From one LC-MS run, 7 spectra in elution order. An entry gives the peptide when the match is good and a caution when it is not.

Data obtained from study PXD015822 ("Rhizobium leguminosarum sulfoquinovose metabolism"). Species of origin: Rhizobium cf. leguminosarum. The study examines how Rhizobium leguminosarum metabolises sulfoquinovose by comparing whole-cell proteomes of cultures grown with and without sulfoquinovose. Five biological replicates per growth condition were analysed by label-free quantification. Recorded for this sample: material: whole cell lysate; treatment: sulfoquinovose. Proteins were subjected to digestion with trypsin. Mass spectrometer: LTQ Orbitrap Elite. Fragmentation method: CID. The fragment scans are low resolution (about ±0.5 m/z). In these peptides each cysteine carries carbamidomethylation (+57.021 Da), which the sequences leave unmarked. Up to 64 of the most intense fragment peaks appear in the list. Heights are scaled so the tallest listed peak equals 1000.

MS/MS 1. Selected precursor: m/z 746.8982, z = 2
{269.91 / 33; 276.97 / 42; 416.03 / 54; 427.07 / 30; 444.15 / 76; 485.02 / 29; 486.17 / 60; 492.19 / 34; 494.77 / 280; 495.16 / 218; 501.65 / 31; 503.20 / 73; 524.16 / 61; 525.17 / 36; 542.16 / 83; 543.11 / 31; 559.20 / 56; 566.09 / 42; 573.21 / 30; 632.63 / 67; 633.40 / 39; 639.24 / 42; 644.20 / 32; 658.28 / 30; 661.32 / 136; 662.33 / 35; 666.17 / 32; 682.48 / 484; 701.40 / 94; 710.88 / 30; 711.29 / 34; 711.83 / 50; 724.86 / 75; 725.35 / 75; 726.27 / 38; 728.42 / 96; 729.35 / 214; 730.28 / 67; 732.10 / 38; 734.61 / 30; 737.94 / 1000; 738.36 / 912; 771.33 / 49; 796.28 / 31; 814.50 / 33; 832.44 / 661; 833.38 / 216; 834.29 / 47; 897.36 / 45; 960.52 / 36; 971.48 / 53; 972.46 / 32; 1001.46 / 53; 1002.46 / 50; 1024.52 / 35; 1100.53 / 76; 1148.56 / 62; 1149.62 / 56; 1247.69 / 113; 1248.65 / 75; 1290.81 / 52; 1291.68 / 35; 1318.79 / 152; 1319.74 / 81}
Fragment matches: 492.19 -> y4 | 832.44 -> y8 | 494.77 -> y9++ +R | 682.48 -> y12++ +VFE | 661.32 -> b5 | 1001.46 -> b9 | 1148.56 -> b10 +F | 1318.79 -> b12 +VA | 814.50 -> y8-H2O | 971.48 -> y9-NH3 | 1100.53 -> y10-NH3 | 644.20 -> b5-NH3 | 1247.69 -> b11 or y11-NH3 | 737.94 -> p-H2O++ | 662.33 -> b5 13C | 833.38 -> y8 13C | 972.46 -> y9-NH3 13C | 1149.62 -> b10 13C | 1319.74 -> b12 13C
Rank 1: EVFERPATAFVAR, firm

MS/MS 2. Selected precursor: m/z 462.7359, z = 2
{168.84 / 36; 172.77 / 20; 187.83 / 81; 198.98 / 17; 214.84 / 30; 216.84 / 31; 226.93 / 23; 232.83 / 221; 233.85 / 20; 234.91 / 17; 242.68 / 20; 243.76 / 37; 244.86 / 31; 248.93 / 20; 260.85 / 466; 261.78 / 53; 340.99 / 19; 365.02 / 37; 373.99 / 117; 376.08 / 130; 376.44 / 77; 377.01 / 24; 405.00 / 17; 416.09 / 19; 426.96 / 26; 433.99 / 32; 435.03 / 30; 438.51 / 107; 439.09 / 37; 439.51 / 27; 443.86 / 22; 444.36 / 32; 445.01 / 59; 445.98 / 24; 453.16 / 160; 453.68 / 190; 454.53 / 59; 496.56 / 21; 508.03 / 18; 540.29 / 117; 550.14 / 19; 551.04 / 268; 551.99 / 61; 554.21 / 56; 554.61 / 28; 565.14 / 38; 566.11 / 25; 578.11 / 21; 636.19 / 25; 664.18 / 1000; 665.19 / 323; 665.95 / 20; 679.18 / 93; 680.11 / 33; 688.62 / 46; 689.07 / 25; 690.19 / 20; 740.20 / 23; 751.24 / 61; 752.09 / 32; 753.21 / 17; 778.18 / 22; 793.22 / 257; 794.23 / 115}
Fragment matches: 365.02 -> y3 +FAK | 551.04 -> y4 +W | 664.18 -> y5 +I | 793.22 -> y6 +E | 260.85 -> b2 +ME | 373.99 -> b3 +I | 778.18 -> b6 +WFA | 689.07 -> b5-H2O | 232.83 -> a2 | 679.18 -> a5 | 453.68 -> p-H2O++ | 551.99 -> y4 13C | 665.19 -> y5 13C | 794.23 -> y6 13C
Rank 1: MEIWFAK, tentative

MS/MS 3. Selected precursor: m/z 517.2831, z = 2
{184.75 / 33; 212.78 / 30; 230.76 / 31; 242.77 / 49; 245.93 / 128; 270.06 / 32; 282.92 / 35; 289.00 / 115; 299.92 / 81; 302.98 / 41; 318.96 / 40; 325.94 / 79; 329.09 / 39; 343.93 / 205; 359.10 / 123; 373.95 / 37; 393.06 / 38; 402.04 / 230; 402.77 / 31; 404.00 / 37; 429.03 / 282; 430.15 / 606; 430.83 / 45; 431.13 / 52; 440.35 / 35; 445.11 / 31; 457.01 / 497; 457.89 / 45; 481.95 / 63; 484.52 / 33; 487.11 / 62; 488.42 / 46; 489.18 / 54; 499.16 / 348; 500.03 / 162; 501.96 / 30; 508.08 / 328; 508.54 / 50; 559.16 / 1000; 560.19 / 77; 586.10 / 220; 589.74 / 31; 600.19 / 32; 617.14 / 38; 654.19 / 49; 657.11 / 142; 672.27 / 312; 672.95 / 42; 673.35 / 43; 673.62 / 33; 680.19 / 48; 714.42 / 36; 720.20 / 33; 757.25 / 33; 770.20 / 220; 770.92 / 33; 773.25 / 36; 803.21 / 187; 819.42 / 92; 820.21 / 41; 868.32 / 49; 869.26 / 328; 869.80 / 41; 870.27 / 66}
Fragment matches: 245.93 -> y2 +VK | 359.10 -> y3 +I | 430.15 -> y4 +A | 559.16 -> y5 +E | 672.27 -> y6 +L | 803.21 -> y7 +M | 402.04 -> y7++ | 654.19 -> y6-H2O | 343.93 -> b3-H2O | 457.01 -> b4-H2O | 586.10 -> b5-H2O | 657.11 -> b6-H2O | 770.20 -> b7-H2O | 869.26 -> b8-H2O | 508.08 -> p-H2O++ | 457.89 -> b4-H2O 13C | 560.19 -> y5 13C
Rank 1: ETMLEAIVK, good

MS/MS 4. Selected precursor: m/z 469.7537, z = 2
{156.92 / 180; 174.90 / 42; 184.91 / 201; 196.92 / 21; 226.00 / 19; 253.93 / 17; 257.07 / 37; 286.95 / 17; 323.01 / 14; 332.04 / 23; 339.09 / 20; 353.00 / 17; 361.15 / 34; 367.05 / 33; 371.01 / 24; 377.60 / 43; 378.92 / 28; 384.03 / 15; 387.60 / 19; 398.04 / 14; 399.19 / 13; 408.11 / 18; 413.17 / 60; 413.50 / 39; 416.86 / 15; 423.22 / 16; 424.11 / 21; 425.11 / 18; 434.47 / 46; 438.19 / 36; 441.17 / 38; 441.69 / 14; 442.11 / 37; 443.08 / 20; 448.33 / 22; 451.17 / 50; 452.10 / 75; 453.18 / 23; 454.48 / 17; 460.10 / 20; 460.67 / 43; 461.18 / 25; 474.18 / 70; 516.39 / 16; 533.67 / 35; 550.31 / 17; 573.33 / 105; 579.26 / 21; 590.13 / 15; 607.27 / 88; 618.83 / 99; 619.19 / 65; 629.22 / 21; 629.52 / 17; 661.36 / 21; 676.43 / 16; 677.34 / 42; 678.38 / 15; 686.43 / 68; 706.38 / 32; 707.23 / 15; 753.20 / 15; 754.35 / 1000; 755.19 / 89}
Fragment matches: 607.27 -> y5 | 754.35 -> y6 +F | 184.91 -> b2 +AI | 332.04 -> b3 +F | 661.36 -> b6 +DLT | 361.15 -> y3-H2O | 474.18 -> y4-H2O | 156.92 -> a2 | 755.19 -> y6 13C
Rank 1: AIFDLTMK, tentative

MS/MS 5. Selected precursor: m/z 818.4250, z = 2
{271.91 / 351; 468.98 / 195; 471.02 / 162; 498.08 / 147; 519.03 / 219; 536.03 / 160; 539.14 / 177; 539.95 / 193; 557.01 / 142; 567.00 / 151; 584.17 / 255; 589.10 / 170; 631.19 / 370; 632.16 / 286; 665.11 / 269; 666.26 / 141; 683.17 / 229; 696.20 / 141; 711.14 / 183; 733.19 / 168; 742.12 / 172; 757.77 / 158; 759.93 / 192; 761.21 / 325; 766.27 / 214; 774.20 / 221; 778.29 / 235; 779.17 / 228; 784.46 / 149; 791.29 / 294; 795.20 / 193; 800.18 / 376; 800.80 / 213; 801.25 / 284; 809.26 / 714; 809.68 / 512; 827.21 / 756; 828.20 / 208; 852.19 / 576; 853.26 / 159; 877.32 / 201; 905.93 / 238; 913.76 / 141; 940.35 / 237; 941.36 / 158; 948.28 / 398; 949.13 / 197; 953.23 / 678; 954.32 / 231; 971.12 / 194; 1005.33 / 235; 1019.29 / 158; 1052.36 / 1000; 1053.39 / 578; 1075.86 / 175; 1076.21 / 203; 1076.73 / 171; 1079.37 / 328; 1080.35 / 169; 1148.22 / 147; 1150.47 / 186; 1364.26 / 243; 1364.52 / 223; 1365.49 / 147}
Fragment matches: 519.03 -> y5 | 632.16 -> y6 +L | 795.20 -> y7 +Y | 852.19 -> y8 +G | 953.23 -> y9 +T | 1052.36 -> y10 +V | 733.19 -> y13++ +WNI | 471.02 -> b4 | 584.17 -> b5 +I | 683.17 -> b6 +V | 631.19 -> y12-H2O++ | 665.11 -> b6-H2O | 766.27 -> b7-H2O | 809.26 -> p-H2O++ | 853.26 -> y8 13C | 954.32 -> y9 13C | 1053.39 -> y10 13C
Rank 1: IGWNIVTGYLDSAAR, good

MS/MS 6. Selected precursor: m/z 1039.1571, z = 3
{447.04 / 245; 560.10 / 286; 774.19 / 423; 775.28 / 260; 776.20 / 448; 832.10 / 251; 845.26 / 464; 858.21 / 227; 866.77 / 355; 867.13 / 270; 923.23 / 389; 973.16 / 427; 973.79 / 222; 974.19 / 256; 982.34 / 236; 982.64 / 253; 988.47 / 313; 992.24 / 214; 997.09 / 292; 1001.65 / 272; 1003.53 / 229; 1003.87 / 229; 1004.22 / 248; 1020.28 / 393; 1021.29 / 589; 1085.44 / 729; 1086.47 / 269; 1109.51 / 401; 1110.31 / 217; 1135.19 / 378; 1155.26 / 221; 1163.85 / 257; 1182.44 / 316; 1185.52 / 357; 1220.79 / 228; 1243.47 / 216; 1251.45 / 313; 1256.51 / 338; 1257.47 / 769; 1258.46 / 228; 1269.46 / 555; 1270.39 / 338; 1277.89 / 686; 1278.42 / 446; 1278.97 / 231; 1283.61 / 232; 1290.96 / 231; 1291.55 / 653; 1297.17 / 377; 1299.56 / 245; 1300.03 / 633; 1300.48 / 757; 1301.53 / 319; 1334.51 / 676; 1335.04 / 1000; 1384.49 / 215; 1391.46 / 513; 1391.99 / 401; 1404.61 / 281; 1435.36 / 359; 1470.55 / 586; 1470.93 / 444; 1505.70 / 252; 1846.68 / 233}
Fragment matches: none made
Rank 1: unassigned

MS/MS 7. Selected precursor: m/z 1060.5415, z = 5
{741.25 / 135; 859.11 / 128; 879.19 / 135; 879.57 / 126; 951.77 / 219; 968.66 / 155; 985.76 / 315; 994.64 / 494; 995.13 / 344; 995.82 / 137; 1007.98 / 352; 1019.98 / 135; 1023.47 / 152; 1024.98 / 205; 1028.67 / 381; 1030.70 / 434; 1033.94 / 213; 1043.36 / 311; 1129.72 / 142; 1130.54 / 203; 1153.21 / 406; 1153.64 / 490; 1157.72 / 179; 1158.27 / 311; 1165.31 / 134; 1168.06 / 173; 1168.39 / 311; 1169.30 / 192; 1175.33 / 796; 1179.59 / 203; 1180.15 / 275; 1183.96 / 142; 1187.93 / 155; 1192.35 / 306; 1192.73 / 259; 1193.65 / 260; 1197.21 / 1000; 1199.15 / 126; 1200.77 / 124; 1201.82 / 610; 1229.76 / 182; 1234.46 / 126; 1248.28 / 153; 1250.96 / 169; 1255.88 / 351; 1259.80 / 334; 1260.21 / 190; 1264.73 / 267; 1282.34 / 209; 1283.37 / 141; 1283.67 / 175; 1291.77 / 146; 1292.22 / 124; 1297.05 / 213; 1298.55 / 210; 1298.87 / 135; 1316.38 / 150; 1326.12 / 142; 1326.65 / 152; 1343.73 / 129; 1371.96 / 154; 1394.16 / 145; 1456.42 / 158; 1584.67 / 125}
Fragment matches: none made
Rank 1: no peptide assigned